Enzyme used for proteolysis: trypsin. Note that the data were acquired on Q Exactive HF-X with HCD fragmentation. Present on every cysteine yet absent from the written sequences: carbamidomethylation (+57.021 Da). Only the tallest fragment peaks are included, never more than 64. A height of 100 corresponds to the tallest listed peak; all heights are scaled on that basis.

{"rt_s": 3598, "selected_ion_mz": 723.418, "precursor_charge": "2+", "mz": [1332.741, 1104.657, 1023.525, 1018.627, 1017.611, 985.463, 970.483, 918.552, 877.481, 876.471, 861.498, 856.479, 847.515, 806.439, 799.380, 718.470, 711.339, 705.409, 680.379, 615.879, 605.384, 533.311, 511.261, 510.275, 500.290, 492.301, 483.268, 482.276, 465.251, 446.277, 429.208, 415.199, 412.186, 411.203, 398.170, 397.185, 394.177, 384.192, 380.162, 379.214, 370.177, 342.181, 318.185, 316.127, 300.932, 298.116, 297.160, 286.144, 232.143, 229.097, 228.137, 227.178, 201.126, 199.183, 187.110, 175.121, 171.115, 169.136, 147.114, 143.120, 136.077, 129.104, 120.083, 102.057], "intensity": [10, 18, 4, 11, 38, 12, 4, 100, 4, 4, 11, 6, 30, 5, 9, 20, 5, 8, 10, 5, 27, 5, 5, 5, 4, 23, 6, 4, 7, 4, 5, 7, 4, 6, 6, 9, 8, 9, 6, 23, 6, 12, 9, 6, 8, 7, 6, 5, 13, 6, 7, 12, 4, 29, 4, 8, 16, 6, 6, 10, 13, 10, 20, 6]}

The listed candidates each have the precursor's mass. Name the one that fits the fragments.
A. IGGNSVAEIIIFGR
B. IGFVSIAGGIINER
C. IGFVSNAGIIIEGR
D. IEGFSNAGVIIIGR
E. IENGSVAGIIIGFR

Answer: A, IGGNSVAEIIIFGR. Matched b and y ions by option: 13 for A, 4 for B, 5 for C, 3 for D and 6 for E.

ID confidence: 99%
Matched peaks:
ion	m/z
Imm-E	102.057
Imm-F	120.083
a2+	143.120
b2+	171.115
y1+	175.121
internal SV	187.110
internal II-CO	199.183
internal II	227.178
b3+	228.137
internal GGN	229.097
y2+	232.143
internal GGNS	316.127
internal IFG	318.185
b4+	342.181
y3+	379.214
b5-H2O+	411.203
b5-NH3+	412.186
y4+	492.301
b6-H2O+	510.275
b6-NH3+	511.261
y5+	605.384
b8-NH3+	711.339
y6+	718.470
y7+	847.515
y8+	918.552
y10+	1104.657
y13+	1332.741